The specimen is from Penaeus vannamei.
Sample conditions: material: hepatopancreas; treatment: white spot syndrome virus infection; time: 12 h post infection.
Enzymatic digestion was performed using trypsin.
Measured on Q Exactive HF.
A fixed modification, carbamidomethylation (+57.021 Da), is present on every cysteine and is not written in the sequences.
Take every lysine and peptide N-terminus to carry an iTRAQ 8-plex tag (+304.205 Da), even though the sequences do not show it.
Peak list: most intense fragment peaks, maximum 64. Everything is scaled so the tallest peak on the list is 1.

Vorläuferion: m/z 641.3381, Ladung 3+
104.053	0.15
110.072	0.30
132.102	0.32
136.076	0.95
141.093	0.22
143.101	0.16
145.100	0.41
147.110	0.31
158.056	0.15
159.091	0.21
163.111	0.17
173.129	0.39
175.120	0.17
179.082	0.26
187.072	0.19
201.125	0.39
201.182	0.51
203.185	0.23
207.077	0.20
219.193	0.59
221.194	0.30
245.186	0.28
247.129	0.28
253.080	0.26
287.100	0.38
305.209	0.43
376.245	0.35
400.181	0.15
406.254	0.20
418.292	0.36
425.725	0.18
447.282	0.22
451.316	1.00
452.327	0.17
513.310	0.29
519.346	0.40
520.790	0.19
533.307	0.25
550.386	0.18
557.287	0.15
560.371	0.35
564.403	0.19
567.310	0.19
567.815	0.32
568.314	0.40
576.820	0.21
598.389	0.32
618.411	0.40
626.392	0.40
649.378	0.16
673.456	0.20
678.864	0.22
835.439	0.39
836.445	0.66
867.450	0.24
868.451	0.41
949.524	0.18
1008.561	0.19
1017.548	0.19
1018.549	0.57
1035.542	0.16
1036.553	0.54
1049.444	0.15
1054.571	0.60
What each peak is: 132.102 = y1, 247.129 = y2, 513.310 = b2, 626.392 = b3, 533.307 = b7++, 576.820 = b8++, 678.864 = b10++, 567.815 = b8-H2O++, 110.072 = immonium H, 568.314 = b8-H2O++ 13C
Candidate sequences:
1. AHLPVNESFGFTADL [very likely, 90%]
Mods: only the fixed ones | Calculated mass: 1920.9888 Da | Intensity explained: 15% | Bond coverage: 7 of 14 | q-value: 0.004 | Source protein: Elongation factor 2 (C7M84_017234, A0A423SKS4) | Residues: 774-788 | Neutral mass: 1920.992 Da | Peptide ends: one end was not made by the enzyme